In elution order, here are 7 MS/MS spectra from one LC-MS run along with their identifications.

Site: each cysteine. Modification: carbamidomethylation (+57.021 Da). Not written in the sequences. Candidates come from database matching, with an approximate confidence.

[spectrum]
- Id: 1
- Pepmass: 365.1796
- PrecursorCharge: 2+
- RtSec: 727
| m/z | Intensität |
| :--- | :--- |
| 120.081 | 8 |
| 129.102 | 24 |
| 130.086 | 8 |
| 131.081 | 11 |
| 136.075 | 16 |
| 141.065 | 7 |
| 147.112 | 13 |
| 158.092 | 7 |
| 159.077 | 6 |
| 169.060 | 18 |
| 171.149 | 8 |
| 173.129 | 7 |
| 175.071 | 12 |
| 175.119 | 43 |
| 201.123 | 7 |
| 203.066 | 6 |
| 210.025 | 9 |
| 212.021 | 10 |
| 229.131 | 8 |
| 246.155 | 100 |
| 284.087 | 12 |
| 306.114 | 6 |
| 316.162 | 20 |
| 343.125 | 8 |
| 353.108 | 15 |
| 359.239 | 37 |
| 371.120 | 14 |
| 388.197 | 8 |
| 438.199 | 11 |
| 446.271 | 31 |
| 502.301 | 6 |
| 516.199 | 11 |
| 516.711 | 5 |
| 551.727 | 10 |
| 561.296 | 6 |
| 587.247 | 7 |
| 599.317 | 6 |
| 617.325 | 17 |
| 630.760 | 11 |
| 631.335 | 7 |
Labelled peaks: [(175.119, "y1 +R"), (246.155, "y2 +A"), (359.239, "y3 +L"), (446.271, "y4 +S"), (561.296, "y5 +D"), (169.060, "b2 +[Gln->pyro-Glu]-QG"), (284.087, "b3 +D"), (371.120, "b4 +S"), (158.092, "y1-NH3"), (229.131, "y2-NH3"), (353.108, "b4-H2O"), (141.065, "a2"), (343.125, "a4"), (173.129, "internal SL-CO"), (175.071, "internal DS-CO"), (201.123, "internal SL"), (203.066, "internal DS")]
Suggested sequence: [Gln->pyro-Glu]-QGDSLAR
Posterior probability: 0.99

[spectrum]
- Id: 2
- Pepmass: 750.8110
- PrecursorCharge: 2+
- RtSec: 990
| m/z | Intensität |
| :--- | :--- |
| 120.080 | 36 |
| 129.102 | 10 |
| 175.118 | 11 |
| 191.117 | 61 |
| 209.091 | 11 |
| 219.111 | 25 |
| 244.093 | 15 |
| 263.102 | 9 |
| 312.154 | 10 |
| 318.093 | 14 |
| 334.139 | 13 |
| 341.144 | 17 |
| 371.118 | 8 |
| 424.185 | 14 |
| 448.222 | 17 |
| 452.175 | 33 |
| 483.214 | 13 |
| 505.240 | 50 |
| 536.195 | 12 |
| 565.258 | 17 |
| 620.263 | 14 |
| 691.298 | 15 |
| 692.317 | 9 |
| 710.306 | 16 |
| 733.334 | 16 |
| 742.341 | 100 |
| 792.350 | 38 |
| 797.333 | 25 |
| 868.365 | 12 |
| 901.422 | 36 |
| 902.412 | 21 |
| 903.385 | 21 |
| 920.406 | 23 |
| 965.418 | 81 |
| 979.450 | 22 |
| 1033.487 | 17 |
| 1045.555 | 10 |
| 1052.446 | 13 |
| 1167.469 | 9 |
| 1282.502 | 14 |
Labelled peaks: [(710.306, "y6"), (797.333, "y7 +S"), (868.365, "y8 +A"), (965.418, "y9 +P"), (483.214, "y9²⁺"), (1052.446, "y10 +S"), (1167.469, "y11 +D"), (1282.502, "y12 +D"), (219.111, "b2 +AF"), (334.139, "b3 +D"), (536.195, "b5 +DS"), (129.102, "y1-H2O"), (733.334, "y7-CH4SO"), (901.422, "y9-CH4SO"), (191.117, "a2"), (318.093, "internal DDS"), (120.080, "imm. F")]
Suggested sequence: AFDDSPASSAEM[Oxidation]EK
Posterior probability: 0.99

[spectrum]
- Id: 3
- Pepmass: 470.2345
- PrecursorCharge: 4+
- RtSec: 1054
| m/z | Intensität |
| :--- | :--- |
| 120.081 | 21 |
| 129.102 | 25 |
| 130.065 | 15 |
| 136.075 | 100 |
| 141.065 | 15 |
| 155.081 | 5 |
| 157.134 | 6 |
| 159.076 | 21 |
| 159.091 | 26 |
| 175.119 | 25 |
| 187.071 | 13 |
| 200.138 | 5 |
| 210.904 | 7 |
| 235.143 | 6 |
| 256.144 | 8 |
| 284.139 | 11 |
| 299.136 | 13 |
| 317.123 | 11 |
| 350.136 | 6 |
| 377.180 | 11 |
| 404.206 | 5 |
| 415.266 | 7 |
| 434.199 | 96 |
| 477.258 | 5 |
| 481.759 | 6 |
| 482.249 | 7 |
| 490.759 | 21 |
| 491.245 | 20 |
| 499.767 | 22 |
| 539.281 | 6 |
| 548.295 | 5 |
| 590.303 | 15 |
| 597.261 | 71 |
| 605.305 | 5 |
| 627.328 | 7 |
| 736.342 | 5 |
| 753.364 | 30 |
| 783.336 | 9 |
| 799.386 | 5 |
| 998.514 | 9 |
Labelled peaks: [(175.119, "y1 +R"), (377.180, "y3 +SD"), (434.199, "y4 +G"), (597.261, "y5 +Y"), (299.136, "y5²⁺"), (783.336, "y6 +W"), (200.138, "b2 +KA"), (415.266, "b4 +SK"), (998.514, "b11"), (499.767, "b11²⁺"), (548.295, "b12²⁺ +P"), (482.249, "b14³⁺ +WY"), (490.759, "b11-H2O²⁺"), (491.245, "b11-NH3²⁺"), (539.281, "b12-H2O²⁺"), (141.065, "internal AS-H2O"), (155.081, "internal GP"), (159.076, "internal AS"), (256.144, "internal PW-CO"), (284.139, "internal PW"), (136.075, "imm. Y"), (159.091, "imm. W")]
Suggested sequence: KASKPTGPSGSPWYGSDR
Posterior probability: 0.90

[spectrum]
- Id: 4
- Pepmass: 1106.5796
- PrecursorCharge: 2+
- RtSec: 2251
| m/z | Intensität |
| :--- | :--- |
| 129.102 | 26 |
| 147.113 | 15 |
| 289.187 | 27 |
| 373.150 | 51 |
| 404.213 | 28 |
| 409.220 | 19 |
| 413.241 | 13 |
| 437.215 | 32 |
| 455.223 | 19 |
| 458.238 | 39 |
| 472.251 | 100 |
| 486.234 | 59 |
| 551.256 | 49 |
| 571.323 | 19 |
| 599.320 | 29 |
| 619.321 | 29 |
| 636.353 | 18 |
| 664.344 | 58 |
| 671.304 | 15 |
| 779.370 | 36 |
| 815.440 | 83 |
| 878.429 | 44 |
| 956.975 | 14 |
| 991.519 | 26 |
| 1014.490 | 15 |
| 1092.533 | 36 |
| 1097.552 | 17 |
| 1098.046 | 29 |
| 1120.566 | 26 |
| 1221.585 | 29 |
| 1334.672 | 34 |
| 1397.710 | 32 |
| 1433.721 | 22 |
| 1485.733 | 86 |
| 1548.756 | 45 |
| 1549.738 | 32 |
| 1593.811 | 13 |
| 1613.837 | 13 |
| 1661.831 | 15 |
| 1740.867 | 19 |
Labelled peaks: [(147.113, "y1 +K"), (472.251, "y4 +PNN"), (619.321, "y5 +F"), (815.440, "y7 +PV"), (1485.733, "y14"), (1613.837, "y15 +K"), (373.150, "b3 +WAD"), (486.234, "b4 +I"), (599.320, "b5 +I"), (1397.710, "b13"), (1593.811, "b15 +PV"), (129.102, "y1-H2O"), (455.223, "y4-NH3"), (1014.490, "y9-NH3"), (458.238, "a4"), (571.323, "a5"), (1098.046, "prec-NH3²⁺"), (413.241, "internal ADII")]
Suggested sequence: WADIIKPGSVNTDPVFPNNK
Posterior probability: 0.90
Further peaks fit a co-eluting peptide: LGEHNIDVLEGNEQFINAAK, charge 2, m/z 1106.06; its peaks: y3 289.187, b4 437.215, b5 551.256, b6 664.344, b7 779.370, b9 991.519, b10 1120.566

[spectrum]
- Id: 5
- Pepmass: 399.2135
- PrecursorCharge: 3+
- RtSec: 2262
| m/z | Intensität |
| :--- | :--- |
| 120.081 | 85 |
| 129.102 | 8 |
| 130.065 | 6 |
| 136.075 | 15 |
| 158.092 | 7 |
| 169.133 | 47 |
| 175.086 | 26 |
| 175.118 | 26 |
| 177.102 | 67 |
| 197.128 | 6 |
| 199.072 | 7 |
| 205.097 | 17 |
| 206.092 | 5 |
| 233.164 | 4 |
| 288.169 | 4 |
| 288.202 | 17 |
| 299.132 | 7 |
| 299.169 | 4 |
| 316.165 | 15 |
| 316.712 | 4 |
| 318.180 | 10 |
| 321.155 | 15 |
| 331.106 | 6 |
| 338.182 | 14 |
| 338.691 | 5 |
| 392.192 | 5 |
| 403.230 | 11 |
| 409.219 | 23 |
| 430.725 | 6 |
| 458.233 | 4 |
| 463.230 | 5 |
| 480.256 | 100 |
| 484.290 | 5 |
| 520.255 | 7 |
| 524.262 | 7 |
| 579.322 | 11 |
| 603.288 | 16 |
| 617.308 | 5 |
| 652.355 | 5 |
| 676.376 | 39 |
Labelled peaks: [(175.118, "y1 +R"), (338.182, "y2 +Y"), (524.262, "y3 +W"), (652.355, "y4 +K"), (158.092, "y1-NH3"), (321.155, "y2-NH3"), (316.165, "internal PAF"), (120.081, "imm. F"), (136.075, "imm. Y")]
Suggested sequence: DPAFLKWYR
Posterior probability: 0.98

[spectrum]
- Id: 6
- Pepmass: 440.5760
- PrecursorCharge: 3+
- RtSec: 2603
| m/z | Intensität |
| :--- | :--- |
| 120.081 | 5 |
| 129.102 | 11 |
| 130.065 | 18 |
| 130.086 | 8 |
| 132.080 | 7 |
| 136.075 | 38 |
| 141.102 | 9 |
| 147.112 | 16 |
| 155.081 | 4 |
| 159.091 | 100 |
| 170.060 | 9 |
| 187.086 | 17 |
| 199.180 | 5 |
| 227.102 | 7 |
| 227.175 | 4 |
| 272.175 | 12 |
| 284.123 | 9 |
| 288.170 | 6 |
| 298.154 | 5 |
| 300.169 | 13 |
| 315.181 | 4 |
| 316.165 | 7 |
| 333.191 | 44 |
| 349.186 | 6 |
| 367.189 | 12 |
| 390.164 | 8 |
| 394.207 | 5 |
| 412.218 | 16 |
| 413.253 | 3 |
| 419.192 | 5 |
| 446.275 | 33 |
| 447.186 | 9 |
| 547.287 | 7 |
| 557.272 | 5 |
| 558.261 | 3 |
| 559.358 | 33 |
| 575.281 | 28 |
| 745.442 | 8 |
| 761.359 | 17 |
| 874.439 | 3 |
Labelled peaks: [(147.112, "y1 +K"), (333.191, "y2 +W"), (446.275, "y3 +L"), (559.358, "y4 +L"), (745.442, "y5 +W"), (412.218, "b4"), (575.281, "b5 +Y"), (761.359, "b6 +W"), (874.439, "b7 +L"), (129.102, "y1-H2O"), (130.086, "y1-NH3"), (315.181, "y2-H2O"), (316.165, "y2-NH3"), (394.207, "b4-H2O"), (557.272, "b5-H2O"), (547.287, "a5"), (155.081, "internal GP"), (199.180, "internal LL-CO"), (227.102, "internal PE"), (227.175, "internal LL"), (272.175, "internal WL-CO"), (284.123, "internal GPE"), (300.169, "internal WL"), (390.164, "internal PEY"), (413.253, "internal WLL"), (447.186, "internal GPEY"), (136.075, "imm. Y"), (159.091, "imm. W")]
Suggested sequence: KGPEYWLLWK
Posterior probability: 0.99

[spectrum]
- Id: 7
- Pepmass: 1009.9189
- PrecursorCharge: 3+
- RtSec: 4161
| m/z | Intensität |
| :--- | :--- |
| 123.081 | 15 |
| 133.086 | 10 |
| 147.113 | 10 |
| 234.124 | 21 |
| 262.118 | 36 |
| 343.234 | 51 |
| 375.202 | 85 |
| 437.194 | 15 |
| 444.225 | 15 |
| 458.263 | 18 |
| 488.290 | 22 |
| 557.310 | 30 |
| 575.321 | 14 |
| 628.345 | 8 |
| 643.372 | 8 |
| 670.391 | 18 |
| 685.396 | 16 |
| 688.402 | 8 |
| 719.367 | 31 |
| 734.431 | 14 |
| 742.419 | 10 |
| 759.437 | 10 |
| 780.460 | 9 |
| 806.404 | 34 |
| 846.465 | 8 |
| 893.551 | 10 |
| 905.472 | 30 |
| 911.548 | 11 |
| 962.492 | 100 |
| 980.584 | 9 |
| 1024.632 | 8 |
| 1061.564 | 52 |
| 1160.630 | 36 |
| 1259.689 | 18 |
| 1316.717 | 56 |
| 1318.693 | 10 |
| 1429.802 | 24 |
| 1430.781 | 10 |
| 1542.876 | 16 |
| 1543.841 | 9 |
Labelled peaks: [(147.113, "y1 +K"), (343.234, "y3 +PV"), (458.263, "y4 +D"), (719.367, "y6 +NF"), (806.404, "y7 +S"), (905.472, "y8 +V"), (962.492, "y9 +G"), (1061.564, "y10 +V"), (1160.630, "y11 +V"), (1259.689, "y12 +V"), (1316.717, "y13 +G"), (1429.802, "y14 +I"), (1542.876, "y15 +I"), (262.118, "b2 +NF"), (375.202, "b3 +L"), (488.290, "b4 +L"), (575.321, "b5 +S"), (688.402, "b6 +I"), (759.437, "b7 +A"), (846.465, "b8 +S"), (557.310, "b5-H2O"), (670.391, "b6-H2O"), (742.419, "b7-NH3"), (234.124, "a2")]
Suggested sequence: NFLLSIASGGLVLTVIIGVVVGVSNFDPVK
Posterior probability: 0.99

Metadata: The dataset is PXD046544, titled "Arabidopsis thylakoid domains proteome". Organism(s): Arabidopsis thaliana. The study maps the protein composition of thylakoid membrane domains (grana, grana margins or connecting domain, curvature, stroma lamellae) in Arabidopsis. Thylakoids were fractionated by digitonin solubilisation and differential centrifugation, and fractions were analysed by shotgun proteomics. The two runs here are a grana and a stroma lamellae fraction. Experimental condition: strain: Col-0; genotype: wild type; material: thylakoid grana fraction. The protease used was trypsin. Mass spectrometer: Q Exactive. Fragmentation method: HCD.